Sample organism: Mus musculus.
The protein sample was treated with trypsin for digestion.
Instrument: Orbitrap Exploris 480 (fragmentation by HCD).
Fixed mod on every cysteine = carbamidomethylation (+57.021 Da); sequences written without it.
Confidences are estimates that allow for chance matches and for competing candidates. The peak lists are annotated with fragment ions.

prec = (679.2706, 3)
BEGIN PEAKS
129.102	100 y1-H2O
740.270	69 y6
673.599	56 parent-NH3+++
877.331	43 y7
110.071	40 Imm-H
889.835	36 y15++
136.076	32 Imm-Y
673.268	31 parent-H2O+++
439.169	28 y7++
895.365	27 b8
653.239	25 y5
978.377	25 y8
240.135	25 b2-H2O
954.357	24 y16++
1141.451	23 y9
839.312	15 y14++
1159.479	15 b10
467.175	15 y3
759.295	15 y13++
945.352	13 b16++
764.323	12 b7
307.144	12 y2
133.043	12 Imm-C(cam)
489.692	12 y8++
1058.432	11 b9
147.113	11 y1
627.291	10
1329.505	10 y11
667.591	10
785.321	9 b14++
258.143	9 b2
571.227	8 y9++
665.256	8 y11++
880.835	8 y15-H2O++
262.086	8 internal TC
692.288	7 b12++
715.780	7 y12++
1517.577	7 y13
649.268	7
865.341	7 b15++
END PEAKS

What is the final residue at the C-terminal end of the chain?
The residue is lysine (K).

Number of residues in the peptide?
Its length is 17 residues.

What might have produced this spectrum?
{"KETCSTGMYTHSGECCK": "99%"}

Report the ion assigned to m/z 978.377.
The ion observed at m/z 978.377 is y8. It represents the last 8 residues (THSGECCK), charge 1+.

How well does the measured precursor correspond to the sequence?
By calculation the m/z is 679.2707, which means an error of -0.2 ppm.

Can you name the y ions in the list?
y1, y2, y3, y5, y6, y7, y8, y9, y11, y12, y13, y14, y15 and y16.